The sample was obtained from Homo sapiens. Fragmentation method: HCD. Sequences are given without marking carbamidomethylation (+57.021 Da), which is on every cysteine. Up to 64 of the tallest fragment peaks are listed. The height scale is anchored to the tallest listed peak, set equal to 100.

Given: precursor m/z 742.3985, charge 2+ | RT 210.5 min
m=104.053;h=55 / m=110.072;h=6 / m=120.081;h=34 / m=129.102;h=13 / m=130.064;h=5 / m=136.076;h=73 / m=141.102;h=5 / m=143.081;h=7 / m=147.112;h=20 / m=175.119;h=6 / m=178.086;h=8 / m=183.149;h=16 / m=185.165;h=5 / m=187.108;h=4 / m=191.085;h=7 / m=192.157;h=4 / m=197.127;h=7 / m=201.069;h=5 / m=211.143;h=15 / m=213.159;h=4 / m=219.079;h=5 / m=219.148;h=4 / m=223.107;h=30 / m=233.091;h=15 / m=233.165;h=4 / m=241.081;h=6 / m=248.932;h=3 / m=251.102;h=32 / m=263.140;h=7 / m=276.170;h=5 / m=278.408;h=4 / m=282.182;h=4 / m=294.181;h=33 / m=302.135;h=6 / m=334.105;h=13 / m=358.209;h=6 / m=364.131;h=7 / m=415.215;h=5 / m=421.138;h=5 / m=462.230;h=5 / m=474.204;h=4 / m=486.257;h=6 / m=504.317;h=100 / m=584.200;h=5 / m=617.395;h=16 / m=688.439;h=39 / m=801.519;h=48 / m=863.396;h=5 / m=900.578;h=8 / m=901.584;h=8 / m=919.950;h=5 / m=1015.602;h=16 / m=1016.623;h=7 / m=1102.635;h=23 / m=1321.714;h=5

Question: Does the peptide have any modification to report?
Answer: No, none.

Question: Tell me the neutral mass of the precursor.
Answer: From (m/z − 1.00728) × 2 we get 1482.782 Da.

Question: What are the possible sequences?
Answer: YSMSDVLALPIFK
Probability: 0.99

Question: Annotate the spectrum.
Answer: 147.11 [y1] | 294.18 [y2] | 504.32 [y4] | 617.40 [y5] | 688.44 [y6] | 801.52 [y7] | 900.58 [y8] | 1015.60 [y9] | 1102.64 [y10] | 251.10 [b2] | 584.20 [b5] | 129.10 [y1-H2O] | 276.17 [y2-H2O] | 233.09 [b2-H2O] | 364.13 [b3-H2O] | 223.11 [a2] | 183.15 [internal LP-CO] | 185.17 [internal VL-CO] | 191.09 [internal SM-CO] | 201.07 [internal SM-H2O] | 211.14 [internal LP] | 213.16 [internal VL] | 219.08 [internal SM] | 282.18 [internal ALP] | 302.14 [internal SDV] | 334.11 [internal MSD] | 358.21 [internal PIF] | 415.22 [internal SDVL] | 421.14 [internal SMSD] | 104.05 [imm(M)] | 120.08 [imm(F)] | 136.08 [imm(Y)] | 901.58 [y8 M+1]

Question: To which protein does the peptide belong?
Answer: Upstream-binding protein 1 (UBP1, Q9NZI7), residues 35 to 47; it is shared, with other genes numbering 1.

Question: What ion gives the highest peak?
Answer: m/z 504.317: y4, the last 4 residues (PIFK), charge 1+.